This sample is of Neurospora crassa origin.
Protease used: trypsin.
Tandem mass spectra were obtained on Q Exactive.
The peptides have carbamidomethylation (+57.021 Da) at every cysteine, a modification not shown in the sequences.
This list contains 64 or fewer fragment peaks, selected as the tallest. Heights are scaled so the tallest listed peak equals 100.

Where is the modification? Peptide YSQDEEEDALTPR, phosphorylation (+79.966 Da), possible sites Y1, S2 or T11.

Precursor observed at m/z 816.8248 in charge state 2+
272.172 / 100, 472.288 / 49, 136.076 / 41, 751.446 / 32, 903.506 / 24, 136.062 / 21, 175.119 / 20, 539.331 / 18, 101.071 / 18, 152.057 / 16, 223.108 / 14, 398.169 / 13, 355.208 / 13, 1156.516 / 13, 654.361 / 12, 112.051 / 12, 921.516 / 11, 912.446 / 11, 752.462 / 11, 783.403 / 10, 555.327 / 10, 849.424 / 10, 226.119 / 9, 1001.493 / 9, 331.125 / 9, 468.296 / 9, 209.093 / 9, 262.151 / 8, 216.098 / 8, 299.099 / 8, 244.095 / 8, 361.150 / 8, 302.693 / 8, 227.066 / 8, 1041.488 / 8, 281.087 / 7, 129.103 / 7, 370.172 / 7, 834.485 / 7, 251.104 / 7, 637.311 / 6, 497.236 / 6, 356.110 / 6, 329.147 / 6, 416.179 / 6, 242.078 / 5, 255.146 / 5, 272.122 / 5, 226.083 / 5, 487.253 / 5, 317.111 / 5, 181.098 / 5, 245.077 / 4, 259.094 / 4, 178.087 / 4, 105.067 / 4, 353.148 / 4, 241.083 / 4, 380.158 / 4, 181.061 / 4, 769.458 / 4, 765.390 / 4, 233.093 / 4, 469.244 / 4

Evidence: b2 at 251.104 and y5 at 637.311. Fits T11. Does not fit S2. b2 at 251.104 and y5 at 637.311: consistent with T11, not with Y1. Position of the modification: T11. Written out: YSQDEEEDALT(+79.97)PR.

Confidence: 0.99
Fragment assignments:
y1: 175.119
y2: 272.172
y5: 637.311
b2: 251.104
y2-NH3: 255.146
y3-H3PO4: 355.208
y4-H3PO4: 468.296
y5-H3PO4: 539.331
y6-H3PO4: 654.361
y7-H3PO4: 783.403
y8-H3PO4: 912.446
y9-H3PO4: 1041.488
y10-H3PO4: 1156.516
b2-H2O: 233.093
b3-H2O: 361.150
a2: 223.108
int. SQ: 216.098
int. DE-H2O: 227.066
int. EE-H2O: 241.083
int. QD: 244.095
int. DE: 245.077
int. EE: 259.094
int. SQD: 331.125
immonium Q: 101.071
immonium Y: 136.076